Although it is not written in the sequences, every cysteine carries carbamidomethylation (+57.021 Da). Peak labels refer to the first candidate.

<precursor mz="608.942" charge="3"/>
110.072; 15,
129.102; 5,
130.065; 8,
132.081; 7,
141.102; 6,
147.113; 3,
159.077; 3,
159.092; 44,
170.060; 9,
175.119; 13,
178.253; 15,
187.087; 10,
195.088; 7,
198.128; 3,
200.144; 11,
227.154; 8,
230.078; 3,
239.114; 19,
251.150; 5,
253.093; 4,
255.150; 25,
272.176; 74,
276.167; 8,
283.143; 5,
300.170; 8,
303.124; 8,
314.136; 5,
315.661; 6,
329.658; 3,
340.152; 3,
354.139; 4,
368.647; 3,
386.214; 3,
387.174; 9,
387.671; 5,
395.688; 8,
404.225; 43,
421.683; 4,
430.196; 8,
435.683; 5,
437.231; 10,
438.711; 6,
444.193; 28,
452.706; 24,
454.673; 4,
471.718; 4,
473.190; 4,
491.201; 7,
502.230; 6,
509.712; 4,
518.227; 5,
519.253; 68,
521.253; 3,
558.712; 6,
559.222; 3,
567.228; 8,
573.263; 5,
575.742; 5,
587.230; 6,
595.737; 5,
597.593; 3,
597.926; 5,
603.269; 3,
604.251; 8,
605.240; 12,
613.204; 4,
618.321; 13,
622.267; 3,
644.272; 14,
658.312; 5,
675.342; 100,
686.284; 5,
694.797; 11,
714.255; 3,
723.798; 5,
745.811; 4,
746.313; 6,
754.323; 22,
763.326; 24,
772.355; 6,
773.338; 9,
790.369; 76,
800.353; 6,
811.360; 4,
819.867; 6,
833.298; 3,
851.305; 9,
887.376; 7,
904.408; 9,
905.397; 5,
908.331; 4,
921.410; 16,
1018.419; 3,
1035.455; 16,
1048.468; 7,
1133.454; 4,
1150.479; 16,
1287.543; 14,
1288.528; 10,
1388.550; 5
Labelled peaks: imm. H 110.072, imm. W 159.092, y1 175.119, DN internal 230.078, HT internal 239.114, IH internal 251.150, HD internal 253.093, a2 272.176, y2 276.167, b2 300.170, y6-NH3^2+ 329.658, THD internal 354.139, y3-H2O 386.214, y7-NH3^2+ 387.174, b6^2+ 395.688, y3 404.225, b3 437.231, b7-NH3^2+ 444.193, b7^2+ 452.706, HTHD internal 491.201, y4-NH3 502.230, b8-NH3^2+ 509.712, b8^2+ 518.227, y4 519.253, b9-NH3^2+ 567.228, b9^2+ 575.742, b10-NH3^2+ 595.737, parent-NH3^3+ 603.269, b10^2+ 604.251, y5 618.321, y11^2+ 644.272, y6-NH3 658.312, b5 675.342, y12-NH3^2+ 686.284, y12^2+ 694.797, y13-H2O^2+ 754.323, y13^2+ 763.326, b6-H2O 772.355, y7-NH3 773.338, b6 790.369, y14-NH3^2+ 811.360, y14^2+ 819.867, b7-NH3 887.376, b7 904.408, y8 921.410, b8-NH3 1018.419, b8 1035.455, b9-NH3 1133.454, b9 1150.479, y11 1287.543
Top candidate: WIHTHDNMDGVDQTR [0.99]
Calculated monoisotopic mass: 1823.8009 Da | Bonds covered: 14 of 14 | Observed mass: 1823.804 Da

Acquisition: Sample origin: Moorella thermoacetica ATCC 39073. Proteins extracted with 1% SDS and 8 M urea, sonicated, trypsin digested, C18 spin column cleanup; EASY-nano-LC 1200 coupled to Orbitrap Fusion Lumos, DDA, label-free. enzyme=trypsin. MS/MS on Orbitrap Fusion Lumos, fragmentation by HCD.